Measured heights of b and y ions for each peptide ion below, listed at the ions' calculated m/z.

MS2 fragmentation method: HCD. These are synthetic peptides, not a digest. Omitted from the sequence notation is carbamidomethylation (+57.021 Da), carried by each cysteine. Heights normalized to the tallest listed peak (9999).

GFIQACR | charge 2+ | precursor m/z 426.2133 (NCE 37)
175.119 / 7997 <y1>
205.097 / 3100 <b2>
335.150 / 1200 <y2>
406.187 / 6000 <y3>
534.245 / 9999 <y4>
647.329 / 5297 <y5>

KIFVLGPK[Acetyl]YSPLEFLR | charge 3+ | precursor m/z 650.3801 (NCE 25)
387.729 / 5898 <y6++>
431.245 / 2700 <y7++>
435.271 / 600 <y3>
463.297 / 2099 <b8++>
488.323 / 700 <b4>
564.314 / 1600 <y4>
588.345 / 1800 <b10++>
601.407 / 2199 <b5>
646.356 / 3200 <y10++>
658.429 / 700 <b6>
674.867 / 2099 <y11++>
731.409 / 900 <y12++>
774.451 / 9999 <y6>
861.483 / 5497 <y7>
925.587 / 2099 <b8>
1024.546 / 4199 <y8>
1088.650 / 2300 <b9>
1175.682 / 800 <b10>

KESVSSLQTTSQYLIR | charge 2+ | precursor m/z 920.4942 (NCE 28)
175.119 / 3000 <y1>
258.145 / 1800 <b2>
288.203 / 1200 <y2>
345.177 / 1700 <b3>
401.287 / 700 <y3>
444.245 / 2500 <b4>
531.277 / 800 <b5>
564.350 / 600 <y4>
618.309 / 1500 <b6>
692.409 / 500 <y5>
731.393 / 4199 <b7>
748.409 / 500 <y13++>
779.441 / 2300 <y6>
856.447 / 600 <y15++>
859.452 / 2400 <b8>
880.489 / 3701 <y7>
960.500 / 700 <b9>
981.536 / 7099 <y8>
1061.547 / 1200 <b10>
1109.595 / 9999 <y9>
1222.679 / 3798 <y10>
1276.638 / 500 <b12>
1309.711 / 5400 <y11>
1396.743 / 8500 <y12>
1495.812 / 1700 <y13>
1582.844 / 3899 <y14>
1665.869 / 1300 <b15>
1711.886 / 600 <y15>

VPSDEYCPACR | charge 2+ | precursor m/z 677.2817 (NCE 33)
175.119 / 800 <y1>
197.128 / 1500 <b2>
284.160 / 400 <b3>
335.150 / 500 <y2>
399.187 / 500 <b4>
406.187 / 400 <y3>
503.239 / 7299 <y4>
528.230 / 500 <b5>
627.748 / 9999 <y10++>
663.270 / 5698 <y5>
691.293 / 200 <b6>
826.333 / 4899 <y6>
851.324 / 100 <b7>
955.376 / 3000 <y7>
1070.403 / 3601 <y8>
1157.435 / 7997 <y9>
1254.488 / 1500 <y10>

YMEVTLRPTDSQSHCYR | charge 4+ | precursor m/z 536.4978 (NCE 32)
175.119 / 860 <y1>
295.111 / 2151 <b2>
318.140 / 2151 <y4++>
338.182 / 645 <y2>
361.656 / 1290 <y5++>
424.154 / 752 <b3>
425.685 / 323 <y6++>
469.201 / 3440 <y7++>
498.213 / 2903 <y3>
507.241 / 752 <y12+++>
540.923 / 2473 <y13+++>
549.259 / 215 <b14+++>
573.946 / 4731 <y14+++>
616.960 / 9999 <y15+++>
625.765 / 1290 <y10++>
635.272 / 2580 <y4>
660.640 / 5698 <y16+++>
703.815 / 860 <y11++>
711.340 / 215 <b12++>
722.304 / 3654 <y5>
760.357 / 2151 <y12++>
810.881 / 9355 <y13++>
850.362 / 323 <y6>
860.415 / 6020 <y14++>
924.937 / 2365 <y15++>
937.394 / 968 <y7>
1052.421 / 323 <y8>
1250.522 / 430 <y10>

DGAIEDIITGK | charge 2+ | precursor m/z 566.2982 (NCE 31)
147.113 / 400 <y1>
173.056 / 3401 <b2>
204.134 / 1300 <y2>
244.093 / 6201 <b3>
305.182 / 3701 <y3>
357.177 / 800 <b4>
418.266 / 1500 <y4>
444.755 / 500 <y8++>
486.219 / 300 <b5>
531.350 / 1200 <y5>
601.246 / 400 <b6>
646.377 / 3501 <y6>
714.330 / 400 <b7>
775.420 / 9999 <y7>
888.504 / 3999 <y8>
959.541 / 800 <y9>
1016.562 / 500 <y10>

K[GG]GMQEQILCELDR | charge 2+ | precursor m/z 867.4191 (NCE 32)
175.119 / 4799 <y1>
290.146 / 1300 <y2>
300.167 / 1700 <b2>
403.230 / 2300 <y3>
431.207 / 3798 <b3>
532.273 / 2400 <y4>
559.266 / 1400 <b4>
688.308 / 1200 <b5>
692.303 / 6899 <y5>
805.387 / 9999 <y6>
816.367 / 1000 <b6>
918.471 / 5200 <y7>
929.451 / 1300 <b7>
1042.535 / 800 <b8>
1046.530 / 7900 <y8>
1175.573 / 9198 <y9>
1303.631 / 6401 <y10>
1434.672 / 3601 <y11>
1491.693 / 4899 <y12>